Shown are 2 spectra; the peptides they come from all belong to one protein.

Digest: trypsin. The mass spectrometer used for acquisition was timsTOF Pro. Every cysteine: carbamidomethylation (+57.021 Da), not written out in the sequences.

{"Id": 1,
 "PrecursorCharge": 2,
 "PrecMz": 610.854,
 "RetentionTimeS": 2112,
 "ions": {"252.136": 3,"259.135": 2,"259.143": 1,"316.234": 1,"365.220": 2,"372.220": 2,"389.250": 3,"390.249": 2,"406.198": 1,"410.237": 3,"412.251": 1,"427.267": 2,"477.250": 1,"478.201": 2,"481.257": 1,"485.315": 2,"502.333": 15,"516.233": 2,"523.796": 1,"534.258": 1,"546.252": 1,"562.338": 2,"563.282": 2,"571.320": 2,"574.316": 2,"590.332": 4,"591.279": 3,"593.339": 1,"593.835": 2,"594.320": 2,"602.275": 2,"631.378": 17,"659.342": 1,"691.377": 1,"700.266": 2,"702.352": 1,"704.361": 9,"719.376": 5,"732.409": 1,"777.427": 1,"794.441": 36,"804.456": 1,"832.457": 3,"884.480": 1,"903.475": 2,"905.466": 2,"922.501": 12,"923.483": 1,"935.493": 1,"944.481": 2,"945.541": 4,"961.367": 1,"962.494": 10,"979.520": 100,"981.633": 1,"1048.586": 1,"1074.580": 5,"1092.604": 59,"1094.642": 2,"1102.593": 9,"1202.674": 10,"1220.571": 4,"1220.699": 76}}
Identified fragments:
| m/z | ion |
|---|---|
| 259.143 | y2-17 |
| 372.220 | y3-17 |
| 389.250 | y3 |
| 406.198 | int(YEI) |
| 410.237 | b4-17 |
| 427.267 | b4 |
| 481.257 | y8-18^2 |
| 502.333 | y4 |
| 523.796 | b9^2 |
| 534.258 | int(QYEI) |
| 562.338 | a5 |
| 590.332 | b5 |
| 631.378 | y5 |
| 691.377 | a6 |
| 702.352 | b6-17 |
| 719.376 | b6 |
| 794.441 | y6 |
| 804.456 | a7 |
| 832.457 | b7 |
| 905.466 | y7-17 |
| 922.501 | y7 |
| 945.541 | b8 |
| 962.494 | y8-17 |
| 979.520 | y8 |
| 1092.604 | y9 |
| 1220.699 | parent |
Top hit: KLGQYEILTR (0.99)

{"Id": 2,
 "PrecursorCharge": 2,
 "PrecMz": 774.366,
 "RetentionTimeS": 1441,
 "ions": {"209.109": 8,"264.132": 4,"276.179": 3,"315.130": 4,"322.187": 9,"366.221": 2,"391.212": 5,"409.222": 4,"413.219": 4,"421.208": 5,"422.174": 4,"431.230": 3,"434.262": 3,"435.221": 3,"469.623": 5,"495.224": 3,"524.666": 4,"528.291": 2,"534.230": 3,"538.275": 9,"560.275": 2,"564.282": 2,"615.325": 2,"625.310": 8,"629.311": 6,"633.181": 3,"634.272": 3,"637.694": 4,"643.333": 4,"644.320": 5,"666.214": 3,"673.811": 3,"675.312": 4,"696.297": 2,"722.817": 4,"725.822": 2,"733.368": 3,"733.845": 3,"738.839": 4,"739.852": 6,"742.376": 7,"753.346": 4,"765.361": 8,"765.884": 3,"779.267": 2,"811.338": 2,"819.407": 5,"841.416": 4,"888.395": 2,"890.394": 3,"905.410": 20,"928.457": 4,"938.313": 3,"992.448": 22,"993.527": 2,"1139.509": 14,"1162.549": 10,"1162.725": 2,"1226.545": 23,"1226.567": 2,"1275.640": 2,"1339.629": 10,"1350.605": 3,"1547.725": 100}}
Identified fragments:
| m/z | ion |
|---|---|
| 322.187 | b3 |
| 391.212 | b4-18 |
| 409.222 | b4 |
| 421.208 | b8^2 |
| 431.230 | y3 |
| 435.221 | int(ISFS) |
| 538.275 | b5-18 |
| 560.275 | y4 |
| 625.310 | b6-18 |
| 738.839 | y12^2 |
| 765.361 | parent-18^2 |
| 841.416 | b8 |
| 888.395 | y7-17 |
| 905.410 | y7 |
| 992.448 | y8 |
| 1139.509 | y9 |
| 1162.549 | y10-64 |
| 1226.545 | y10 |
| 1339.629 | y11 |
| 1547.725 | parent |
Top hit: AHISFSPTM[Oxidation]EQQR (0.99)

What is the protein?
Inter-alpha-trypsin inhibitor heavy chain H3 (LOC116035245, A0A8C9YZJ4, Sander lucioperca).

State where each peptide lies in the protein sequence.
KLGQYEILTR (176-185), AHISFSPTMEQQR (234-246).

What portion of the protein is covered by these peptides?
In residues: 23 of 911, or 3%.